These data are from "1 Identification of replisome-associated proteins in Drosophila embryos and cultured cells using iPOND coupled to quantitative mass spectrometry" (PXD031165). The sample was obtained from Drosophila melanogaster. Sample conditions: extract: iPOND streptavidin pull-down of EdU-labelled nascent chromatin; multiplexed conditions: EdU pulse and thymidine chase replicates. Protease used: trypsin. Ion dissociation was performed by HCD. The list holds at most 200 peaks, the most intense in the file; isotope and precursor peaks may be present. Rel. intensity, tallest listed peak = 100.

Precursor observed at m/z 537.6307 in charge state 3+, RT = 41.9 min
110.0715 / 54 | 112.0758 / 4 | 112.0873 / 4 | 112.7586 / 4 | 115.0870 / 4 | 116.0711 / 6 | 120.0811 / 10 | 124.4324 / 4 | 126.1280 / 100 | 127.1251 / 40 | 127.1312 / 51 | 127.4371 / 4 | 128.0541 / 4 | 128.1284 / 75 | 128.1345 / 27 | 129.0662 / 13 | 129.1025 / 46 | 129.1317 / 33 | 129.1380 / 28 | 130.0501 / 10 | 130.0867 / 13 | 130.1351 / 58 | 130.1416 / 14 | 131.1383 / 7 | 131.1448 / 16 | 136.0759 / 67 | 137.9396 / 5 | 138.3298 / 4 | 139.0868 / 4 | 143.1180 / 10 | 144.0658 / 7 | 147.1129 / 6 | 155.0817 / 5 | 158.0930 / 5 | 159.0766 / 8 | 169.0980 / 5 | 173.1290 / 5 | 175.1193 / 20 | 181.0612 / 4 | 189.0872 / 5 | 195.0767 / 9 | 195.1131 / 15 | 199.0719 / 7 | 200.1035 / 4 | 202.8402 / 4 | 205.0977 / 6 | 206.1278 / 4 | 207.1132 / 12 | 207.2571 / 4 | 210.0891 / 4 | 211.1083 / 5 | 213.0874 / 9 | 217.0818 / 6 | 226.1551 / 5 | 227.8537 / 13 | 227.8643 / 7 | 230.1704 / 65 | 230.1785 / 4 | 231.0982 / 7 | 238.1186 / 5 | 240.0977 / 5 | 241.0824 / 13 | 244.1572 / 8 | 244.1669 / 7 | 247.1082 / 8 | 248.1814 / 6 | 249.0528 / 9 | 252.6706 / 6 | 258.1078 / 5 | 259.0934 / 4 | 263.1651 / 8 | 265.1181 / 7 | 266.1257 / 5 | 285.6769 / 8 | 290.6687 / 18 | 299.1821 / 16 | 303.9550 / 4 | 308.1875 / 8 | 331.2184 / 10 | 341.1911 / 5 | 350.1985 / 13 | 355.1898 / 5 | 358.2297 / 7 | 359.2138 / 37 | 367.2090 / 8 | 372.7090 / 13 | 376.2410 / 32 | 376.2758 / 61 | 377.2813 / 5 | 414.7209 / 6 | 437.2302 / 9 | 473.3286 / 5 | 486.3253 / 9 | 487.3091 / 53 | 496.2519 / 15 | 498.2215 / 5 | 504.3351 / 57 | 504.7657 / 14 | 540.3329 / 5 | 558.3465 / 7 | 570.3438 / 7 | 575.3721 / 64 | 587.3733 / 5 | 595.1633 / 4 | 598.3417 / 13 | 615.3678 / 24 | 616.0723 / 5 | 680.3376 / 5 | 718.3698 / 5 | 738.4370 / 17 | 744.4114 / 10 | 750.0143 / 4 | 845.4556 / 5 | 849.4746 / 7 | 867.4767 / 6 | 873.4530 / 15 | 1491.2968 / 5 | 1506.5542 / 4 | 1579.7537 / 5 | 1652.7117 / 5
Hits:
1. EK[TMT6plex]QEEYAQK[TMT6plex] (confidence 0.95)
Molecular formula: C65[13C]8H117N15[15N]2O23; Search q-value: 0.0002; Protein's organism: Drosophila melanogaster; Precursor neutral mass: 1609.870 Da
What each peak is:
reporter 126.1280
reporter 127.1251
reporter 127.1312
reporter 128.1284
reporter 128.1345
reporter 129.1317
reporter 129.1380
reporter 130.1351
reporter 130.1416
reporter 131.1383
reporter 131.1448
immonium Y 136.0759
cleaved tag 230.1704
b2^2 244.1572
y2^2 252.6706
b3-18^2 299.1821
b3^2 308.1875
b4^2 372.7090
y1 376.2758
y1+i 377.2813
b5^2 437.2302
y2-18 486.3253
b2 487.3091
y2 504.3351
y3-17 558.3465
y3 575.3721
a3 587.3733
b3-17 598.3417
b3 615.3678
y4 738.4370
b4 744.4114
a5 845.4556
y5-18 849.4746
y5 867.4767
b5 873.4530